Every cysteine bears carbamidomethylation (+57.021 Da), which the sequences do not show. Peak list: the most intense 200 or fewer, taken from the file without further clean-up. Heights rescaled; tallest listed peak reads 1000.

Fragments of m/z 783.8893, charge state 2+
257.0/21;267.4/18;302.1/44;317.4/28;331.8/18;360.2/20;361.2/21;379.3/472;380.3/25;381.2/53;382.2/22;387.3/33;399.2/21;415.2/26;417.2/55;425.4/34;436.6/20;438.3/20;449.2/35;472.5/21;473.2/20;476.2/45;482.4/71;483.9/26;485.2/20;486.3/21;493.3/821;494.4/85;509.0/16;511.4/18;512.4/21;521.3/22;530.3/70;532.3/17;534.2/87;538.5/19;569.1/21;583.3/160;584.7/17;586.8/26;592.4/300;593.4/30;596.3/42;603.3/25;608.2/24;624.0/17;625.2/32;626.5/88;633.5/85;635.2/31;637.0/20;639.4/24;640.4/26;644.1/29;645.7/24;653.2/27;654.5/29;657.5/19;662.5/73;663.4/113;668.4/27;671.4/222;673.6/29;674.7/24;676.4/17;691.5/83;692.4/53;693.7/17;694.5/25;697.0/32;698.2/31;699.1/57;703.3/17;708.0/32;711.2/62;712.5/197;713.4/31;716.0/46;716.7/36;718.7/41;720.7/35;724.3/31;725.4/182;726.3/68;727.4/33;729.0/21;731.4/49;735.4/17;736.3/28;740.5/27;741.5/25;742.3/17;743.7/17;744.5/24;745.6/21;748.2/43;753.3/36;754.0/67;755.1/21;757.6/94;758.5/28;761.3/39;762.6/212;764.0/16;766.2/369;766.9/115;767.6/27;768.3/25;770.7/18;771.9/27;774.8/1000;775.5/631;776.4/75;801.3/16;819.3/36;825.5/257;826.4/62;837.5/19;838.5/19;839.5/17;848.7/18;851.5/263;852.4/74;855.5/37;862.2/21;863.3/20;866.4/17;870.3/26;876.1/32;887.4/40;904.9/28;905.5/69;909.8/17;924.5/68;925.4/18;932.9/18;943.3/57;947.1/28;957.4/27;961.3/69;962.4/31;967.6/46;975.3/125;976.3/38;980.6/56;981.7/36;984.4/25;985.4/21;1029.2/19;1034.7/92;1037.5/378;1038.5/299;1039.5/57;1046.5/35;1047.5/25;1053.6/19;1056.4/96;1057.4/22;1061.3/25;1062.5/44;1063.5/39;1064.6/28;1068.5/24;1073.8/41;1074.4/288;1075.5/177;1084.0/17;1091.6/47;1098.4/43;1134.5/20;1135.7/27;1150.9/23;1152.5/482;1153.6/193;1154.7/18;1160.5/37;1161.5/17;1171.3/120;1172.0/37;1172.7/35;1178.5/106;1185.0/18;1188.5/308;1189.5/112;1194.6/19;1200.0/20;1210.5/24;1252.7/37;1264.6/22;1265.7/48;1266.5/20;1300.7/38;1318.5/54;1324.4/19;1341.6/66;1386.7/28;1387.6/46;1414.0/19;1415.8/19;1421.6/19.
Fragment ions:
b3 302.1
y3-H2O 361.2
y3 379.3
y3 13C 380.3
b4 415.2
y4-NH3 476.2
y4 493.3
y4 13C 494.4
b5 530.3
y5 592.4
y5 13C 593.4
y11++ 633.5
y6 691.5
precursor-H2O++ 774.8
y7 851.5
y7 13C 852.4
b9-H2O 957.4
b9 975.3
b9 13C 976.3
y9 1037.5
y9 13C 1038.5
b10-H2O 1056.4
b10-H2O 13C 1057.4
b10 1074.4
b10 13C 1075.5
y10 1152.5
y10 13C 1153.6
b11 1188.5
b11 13C 1189.5
y11 1265.7
y11 13C 1266.5
b13 1386.7
Suggested sequence: IGMIDGECVVNPTR(+6) (secure)
Modifications: a heavy SILAC label on R14 | Molecular formula: C58[13C]6H109N19O22S2 | Calculated monoisotopic mass: 1565.7637 Da | Intensity explained: 44% | Cleavages seen: 9 of 13 | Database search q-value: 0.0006 | Protein's organism: Mus musculus | Order taken from the database: I1-M3, G6-E7, P12-T13

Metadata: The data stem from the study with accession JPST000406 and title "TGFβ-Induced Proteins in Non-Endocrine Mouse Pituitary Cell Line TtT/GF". The sample was prepared from Mus musculus. The sample: strain: TtT/GF; material: cultured cells; silac mix: vehicle (light) and SB431542 TGFβ receptor I inhibitor (heavy); fraction: fraction 3. The digesting enzyme was trypsin. Which instrument? LTQ Orbitrap. Fragment tolerance: 0.5 m/z.